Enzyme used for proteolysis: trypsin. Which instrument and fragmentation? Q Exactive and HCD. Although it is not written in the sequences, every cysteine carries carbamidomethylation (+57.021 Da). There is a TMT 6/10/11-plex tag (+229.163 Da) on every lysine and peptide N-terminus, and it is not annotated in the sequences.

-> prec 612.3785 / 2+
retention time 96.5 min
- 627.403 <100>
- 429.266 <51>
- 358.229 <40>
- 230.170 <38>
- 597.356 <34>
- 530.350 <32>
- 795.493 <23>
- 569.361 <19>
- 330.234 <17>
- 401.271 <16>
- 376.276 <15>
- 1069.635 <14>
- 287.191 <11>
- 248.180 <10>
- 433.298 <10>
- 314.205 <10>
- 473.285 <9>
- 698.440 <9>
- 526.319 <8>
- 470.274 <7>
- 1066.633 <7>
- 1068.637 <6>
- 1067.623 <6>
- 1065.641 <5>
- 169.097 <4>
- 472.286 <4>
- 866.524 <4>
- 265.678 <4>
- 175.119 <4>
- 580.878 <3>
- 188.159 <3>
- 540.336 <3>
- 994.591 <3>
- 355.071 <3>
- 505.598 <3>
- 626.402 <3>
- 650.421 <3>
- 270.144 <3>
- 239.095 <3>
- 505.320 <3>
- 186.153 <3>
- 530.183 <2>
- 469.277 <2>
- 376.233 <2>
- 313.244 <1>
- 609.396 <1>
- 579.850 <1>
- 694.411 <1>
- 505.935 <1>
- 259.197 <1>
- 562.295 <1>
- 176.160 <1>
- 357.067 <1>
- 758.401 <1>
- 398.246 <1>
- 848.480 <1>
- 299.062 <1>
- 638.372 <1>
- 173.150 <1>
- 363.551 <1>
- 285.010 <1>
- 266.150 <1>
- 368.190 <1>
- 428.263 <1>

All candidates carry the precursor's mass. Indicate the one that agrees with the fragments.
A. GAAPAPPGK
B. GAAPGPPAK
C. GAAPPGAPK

Choice A, GAAPAPPGK.

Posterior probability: 0.99
Assigned peaks:
169.10	int(AP)
230.17	whole tag
259.20	a1
266.15	int(PAP)
287.19	b1
314.21	y4++
330.23	a2
358.23	b2
376.28	y1
398.25	y6++
401.27	a3
429.27	b3
433.30	y2
526.32	b4
530.35	y3
569.36	a5
597.36	b5
609.40	y4-H2O
627.40	y4
694.41	b6
698.44	y5
795.49	y6
848.48	b8
866.52	y7